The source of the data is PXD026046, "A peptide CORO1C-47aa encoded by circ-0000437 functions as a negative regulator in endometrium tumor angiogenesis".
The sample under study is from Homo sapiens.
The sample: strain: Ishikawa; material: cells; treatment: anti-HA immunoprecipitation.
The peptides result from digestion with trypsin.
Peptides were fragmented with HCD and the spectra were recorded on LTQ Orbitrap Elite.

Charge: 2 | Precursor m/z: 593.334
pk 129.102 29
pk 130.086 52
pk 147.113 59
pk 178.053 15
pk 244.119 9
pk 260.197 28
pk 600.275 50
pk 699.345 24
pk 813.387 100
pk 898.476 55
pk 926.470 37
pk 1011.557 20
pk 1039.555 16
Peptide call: [Carbamidomethyl]-REQEVNILK
Posterior probability: 40%
Lower-ranked matches: RE[Carbamidomethyl]QEVNILK (confidence 15%); REQE[Carbamidomethyl]VNILK (confidence 15%); something else (confidence 30%)
Interpreted peaks for the first candidate: y1-H2O 129.10, y1-NH3 130.09, y1 147.11, y2 260.20, b4 600.28, b5 699.35, b6 813.39, a7 898.48, b7 926.47, a8 1011.56, b8 1039.56